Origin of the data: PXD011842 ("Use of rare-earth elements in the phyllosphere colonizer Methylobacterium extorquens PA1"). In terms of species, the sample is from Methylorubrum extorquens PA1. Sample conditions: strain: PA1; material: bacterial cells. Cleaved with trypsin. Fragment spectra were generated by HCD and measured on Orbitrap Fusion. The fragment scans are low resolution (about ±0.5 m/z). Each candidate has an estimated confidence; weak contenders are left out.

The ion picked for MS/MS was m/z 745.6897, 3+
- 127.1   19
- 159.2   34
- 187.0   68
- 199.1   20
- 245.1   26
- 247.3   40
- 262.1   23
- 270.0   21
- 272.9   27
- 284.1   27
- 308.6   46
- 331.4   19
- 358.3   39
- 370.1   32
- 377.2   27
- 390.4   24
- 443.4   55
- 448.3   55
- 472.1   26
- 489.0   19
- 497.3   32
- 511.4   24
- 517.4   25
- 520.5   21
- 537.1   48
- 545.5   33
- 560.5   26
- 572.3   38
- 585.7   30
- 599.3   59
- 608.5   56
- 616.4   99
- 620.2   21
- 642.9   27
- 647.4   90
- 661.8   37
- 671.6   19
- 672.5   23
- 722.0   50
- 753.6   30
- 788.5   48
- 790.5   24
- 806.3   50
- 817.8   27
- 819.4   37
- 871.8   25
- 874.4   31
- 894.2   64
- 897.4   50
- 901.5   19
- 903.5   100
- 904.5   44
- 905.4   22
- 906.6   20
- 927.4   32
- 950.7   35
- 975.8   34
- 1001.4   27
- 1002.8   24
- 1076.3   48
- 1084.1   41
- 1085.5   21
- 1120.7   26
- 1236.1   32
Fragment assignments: [(903.5, "y9"), (616.4, "y6"), (647.4, "y13++"), (608.5, "b12-H2O++"), (448.3, "y4"), (788.5, "y8"), (904.5, "y9 isotope"), (358.3, "b3"), (545.5, "y11++"), (377.2, "y3"), (245.1, "b2")]
Likeliest peptide: LMLIDGQGNFGSVDGDPAAAMR
Certainty: almost certain, 99%
Other possibilities: none
Chemical formula: C94H151N27O32S2
Theoretical neutral mass: 2234.0460 Da
Matched intensity: 27%
Bond coverage: 9 of 21
Residues the ladder does not order: L1-M2, I4-N9, F10-G11, S12-V13, G15-D16, P17-A18, A20-R22